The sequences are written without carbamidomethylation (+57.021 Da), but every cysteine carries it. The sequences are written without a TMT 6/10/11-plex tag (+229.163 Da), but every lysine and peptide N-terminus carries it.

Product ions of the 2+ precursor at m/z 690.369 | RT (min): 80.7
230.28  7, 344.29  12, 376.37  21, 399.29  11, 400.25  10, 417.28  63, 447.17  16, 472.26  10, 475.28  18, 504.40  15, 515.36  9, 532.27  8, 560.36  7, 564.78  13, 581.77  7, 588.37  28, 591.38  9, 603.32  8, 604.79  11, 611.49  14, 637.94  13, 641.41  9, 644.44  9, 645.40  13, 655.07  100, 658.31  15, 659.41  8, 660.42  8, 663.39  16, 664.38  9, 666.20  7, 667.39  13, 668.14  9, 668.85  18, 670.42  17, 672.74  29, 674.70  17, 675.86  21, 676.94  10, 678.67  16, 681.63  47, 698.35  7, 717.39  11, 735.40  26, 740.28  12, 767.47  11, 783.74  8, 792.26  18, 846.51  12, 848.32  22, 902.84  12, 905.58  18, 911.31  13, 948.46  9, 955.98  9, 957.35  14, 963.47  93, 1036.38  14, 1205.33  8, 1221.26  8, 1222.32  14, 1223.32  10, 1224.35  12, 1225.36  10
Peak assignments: b1+ = 344.29; y3-H2O+ = 399.29; y3+ = 417.28; a2+ = 447.17; b2+ = 475.28; y4+ = 532.27; a3+ = 560.36; b3+ = 588.37; y5+ = 645.40; prec-H2O++ = 681.63; b4-H2O+ = 717.39; b4+ = 735.40; y6+ = 792.26; b5+ = 848.32; y7+ = 905.58; b6+ = 963.47; y8+ = 1036.38
Interpretation: NMIFIDQNR
Probability correct: 99%
PTMs: only the fixed ones; Formula: C57[13C]4H99N16[15N]O17S; Calculated mass: 1378.7230 Da; Intensity explained: 40%

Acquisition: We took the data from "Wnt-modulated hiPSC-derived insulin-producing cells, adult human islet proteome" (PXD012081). This one is from Homo sapiens. Recorded for this sample: run type: fraction series; material: hiPSC-derived pancreatic endocrine cells and adult pancreatic islets (mixed in TMT pool); extract: basic pH reversed-phase peptide fraction. Digested with trypsin. Mass spectrometer Orbitrap Fusion, fragmentation CID. Expect fragment mass errors of up to 0.5 m/z.